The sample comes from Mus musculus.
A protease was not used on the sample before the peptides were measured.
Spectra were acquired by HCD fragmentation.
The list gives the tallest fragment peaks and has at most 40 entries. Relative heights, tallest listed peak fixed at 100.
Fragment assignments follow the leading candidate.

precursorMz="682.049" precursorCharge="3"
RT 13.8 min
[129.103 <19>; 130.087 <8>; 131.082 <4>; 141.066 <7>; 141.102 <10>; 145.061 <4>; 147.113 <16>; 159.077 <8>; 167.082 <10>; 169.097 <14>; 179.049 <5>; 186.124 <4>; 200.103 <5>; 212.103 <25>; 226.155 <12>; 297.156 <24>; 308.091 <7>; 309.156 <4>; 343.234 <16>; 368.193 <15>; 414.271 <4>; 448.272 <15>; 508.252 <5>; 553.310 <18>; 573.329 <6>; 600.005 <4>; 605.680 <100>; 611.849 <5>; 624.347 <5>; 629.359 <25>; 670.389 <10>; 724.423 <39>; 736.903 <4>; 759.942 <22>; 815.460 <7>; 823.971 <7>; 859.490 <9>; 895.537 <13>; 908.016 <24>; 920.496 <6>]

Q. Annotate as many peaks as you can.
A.
m/z 147.113: y1
m/z 343.234: y3
m/z 414.271: y4
m/z 670.389: y7
m/z 895.537: y9
m/z 448.272: y9 2+
m/z 611.849: y13 2+
m/z 724.423: y15 2+
m/z 759.942: y16 2+
m/z 823.971: y17 2+
m/z 859.490: y18 2+
m/z 908.016: y19 2+
m/z 605.680: y19 3+
m/z 629.359: y20 3+
m/z 159.077: b2
m/z 129.103: y1-H2O
m/z 130.087: y1-NH3
m/z 815.460: y17-NH3 2+
m/z 141.066: b2-H2O
m/z 212.103: b3-H2O
m/z 309.156: b4-H2O
m/z 508.252: b6-H2O
m/z 131.082: a2
m/z 141.102: int AP-CO
m/z 169.097: int AP
m/z 186.124: int KG
m/z 200.103: int AQ
m/z 226.155: int PK
m/z 297.156: int PAQ
m/z 368.193: int APAQ
m/z 553.310: int PKGAQA

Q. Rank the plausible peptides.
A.
  ASAPAQAPKGAQAPKGAQAPVK, probability 0.99